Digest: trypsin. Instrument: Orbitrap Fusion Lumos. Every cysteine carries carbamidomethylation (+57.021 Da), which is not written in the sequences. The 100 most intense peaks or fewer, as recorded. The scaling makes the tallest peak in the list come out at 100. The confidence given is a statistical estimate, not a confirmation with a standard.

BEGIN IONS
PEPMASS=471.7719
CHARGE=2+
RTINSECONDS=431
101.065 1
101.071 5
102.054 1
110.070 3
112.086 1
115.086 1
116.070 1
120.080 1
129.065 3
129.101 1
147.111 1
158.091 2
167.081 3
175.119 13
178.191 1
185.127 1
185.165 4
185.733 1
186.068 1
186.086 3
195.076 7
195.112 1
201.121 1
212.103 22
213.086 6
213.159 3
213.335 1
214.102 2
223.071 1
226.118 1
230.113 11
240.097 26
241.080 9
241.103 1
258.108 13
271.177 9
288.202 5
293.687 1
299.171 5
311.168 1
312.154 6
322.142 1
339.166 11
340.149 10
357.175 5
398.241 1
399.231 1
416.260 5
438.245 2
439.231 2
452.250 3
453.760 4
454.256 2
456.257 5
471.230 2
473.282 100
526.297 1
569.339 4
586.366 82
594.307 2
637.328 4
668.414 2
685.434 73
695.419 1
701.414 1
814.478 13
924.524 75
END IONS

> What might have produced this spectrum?
QEVLGQLR
Assignment confidence: 99%
Next best: -

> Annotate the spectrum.
175.119 [y1]; 288.202 [y2]; 416.260 [y3]; 586.366 [y5]; 293.687 [y5++]; 685.434 [y6]; 814.478 [y7]; 258.108 [b2]; 357.175 [b3]; 158.091 [y1-NH3]; 271.177 [y2-NH3]; 399.231 [y3-NH3]; 456.257 [y4-NH3]; 569.339 [y5-NH3]; 240.097 [b2-H2O]; 241.080 [b2-NH3]; 339.166 [b3-H2O]; 340.149 [b3-NH3]; 452.250 [b4-H2O]; 637.328 [b6-H2O]; 101.071 [a1]; 230.113 [a2]; 185.165 [VL-CO internal]; 186.086 [GQ internal]; 213.159 [VL internal]; 299.171 [LGQ internal]; 398.241 [VLGQ internal]; 102.054 [imm(E)]; 112.086 [imm(R-NH3)]; 241.103 [b2-H2O isotope]

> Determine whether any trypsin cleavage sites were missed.
No site was missed.

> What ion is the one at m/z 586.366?
m/z 586.366 corresponds to y5, i.e. the last 5 residues (LGQLR), charge 1+.

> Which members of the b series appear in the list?
b2 and b3.